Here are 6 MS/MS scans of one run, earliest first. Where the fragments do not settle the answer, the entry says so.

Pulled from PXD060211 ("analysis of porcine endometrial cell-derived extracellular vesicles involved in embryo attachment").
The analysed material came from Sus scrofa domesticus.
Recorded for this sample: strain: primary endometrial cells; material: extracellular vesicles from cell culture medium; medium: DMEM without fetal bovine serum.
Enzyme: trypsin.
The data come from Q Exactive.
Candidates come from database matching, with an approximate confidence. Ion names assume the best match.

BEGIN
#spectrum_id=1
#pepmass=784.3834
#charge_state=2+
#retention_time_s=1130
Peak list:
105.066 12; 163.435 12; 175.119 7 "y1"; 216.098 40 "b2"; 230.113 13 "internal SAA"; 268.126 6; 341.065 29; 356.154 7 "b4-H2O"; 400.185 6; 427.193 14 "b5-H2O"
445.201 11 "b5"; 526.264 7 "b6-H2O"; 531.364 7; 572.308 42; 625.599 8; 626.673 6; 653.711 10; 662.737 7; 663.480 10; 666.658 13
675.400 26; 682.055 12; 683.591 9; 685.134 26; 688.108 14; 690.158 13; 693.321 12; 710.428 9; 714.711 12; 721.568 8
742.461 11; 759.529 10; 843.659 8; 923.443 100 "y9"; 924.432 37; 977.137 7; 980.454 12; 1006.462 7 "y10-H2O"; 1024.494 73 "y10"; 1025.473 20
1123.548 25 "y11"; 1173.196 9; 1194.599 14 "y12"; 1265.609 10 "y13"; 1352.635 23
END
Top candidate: SQSAAVTPSSTTSSTR (probable)

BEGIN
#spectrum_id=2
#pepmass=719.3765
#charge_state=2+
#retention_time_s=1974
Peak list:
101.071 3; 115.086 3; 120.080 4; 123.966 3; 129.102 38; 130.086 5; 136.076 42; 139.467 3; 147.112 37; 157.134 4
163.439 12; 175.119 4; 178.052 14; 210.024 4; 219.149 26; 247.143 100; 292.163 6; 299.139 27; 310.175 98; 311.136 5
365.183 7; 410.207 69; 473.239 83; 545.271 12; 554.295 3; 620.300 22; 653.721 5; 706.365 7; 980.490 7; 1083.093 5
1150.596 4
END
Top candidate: no confident match

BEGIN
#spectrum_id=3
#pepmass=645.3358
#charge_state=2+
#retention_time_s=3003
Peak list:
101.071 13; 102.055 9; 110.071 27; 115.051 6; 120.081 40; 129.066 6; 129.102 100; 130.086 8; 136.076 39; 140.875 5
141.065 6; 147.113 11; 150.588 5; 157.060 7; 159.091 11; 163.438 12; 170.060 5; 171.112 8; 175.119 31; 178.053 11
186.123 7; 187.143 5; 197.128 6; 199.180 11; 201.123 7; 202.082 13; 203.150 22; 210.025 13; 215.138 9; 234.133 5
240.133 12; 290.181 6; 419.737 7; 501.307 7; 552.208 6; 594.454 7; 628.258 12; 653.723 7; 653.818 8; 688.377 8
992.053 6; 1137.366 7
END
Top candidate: unidentified

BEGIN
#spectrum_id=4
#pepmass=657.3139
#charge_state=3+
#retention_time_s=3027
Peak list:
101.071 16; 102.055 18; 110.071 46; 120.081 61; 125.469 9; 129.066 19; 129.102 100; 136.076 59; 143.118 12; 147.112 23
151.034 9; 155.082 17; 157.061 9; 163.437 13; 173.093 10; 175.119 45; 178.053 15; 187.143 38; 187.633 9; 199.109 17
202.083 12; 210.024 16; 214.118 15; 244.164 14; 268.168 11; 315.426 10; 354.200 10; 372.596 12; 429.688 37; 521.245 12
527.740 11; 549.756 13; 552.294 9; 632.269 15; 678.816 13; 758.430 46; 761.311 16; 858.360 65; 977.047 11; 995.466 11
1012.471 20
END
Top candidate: not identified

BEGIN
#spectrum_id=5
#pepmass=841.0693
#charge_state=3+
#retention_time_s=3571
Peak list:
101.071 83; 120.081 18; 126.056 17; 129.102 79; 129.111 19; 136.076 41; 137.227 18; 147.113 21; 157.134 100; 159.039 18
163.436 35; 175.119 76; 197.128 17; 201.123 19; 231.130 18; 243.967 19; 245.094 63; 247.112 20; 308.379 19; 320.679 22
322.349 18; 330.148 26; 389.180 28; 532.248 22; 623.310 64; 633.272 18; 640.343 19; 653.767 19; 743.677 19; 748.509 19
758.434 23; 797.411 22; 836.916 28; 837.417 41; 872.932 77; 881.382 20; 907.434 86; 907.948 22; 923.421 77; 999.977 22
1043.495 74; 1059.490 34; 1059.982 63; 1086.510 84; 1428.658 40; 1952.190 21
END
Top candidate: unidentified

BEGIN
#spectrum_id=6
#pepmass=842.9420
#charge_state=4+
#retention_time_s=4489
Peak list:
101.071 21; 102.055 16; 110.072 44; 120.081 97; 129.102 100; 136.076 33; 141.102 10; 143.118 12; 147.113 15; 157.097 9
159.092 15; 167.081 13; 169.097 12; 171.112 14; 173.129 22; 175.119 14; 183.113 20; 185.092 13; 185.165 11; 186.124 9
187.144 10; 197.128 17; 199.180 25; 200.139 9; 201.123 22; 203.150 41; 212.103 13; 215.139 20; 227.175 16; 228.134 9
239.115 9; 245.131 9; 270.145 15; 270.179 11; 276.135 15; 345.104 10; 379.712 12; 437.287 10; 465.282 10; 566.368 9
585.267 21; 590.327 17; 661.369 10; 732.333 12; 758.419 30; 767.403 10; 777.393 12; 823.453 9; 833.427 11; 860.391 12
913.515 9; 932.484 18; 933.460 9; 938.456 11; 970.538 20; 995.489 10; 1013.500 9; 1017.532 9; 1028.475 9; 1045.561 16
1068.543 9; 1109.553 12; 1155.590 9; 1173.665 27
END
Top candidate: no peptide assigned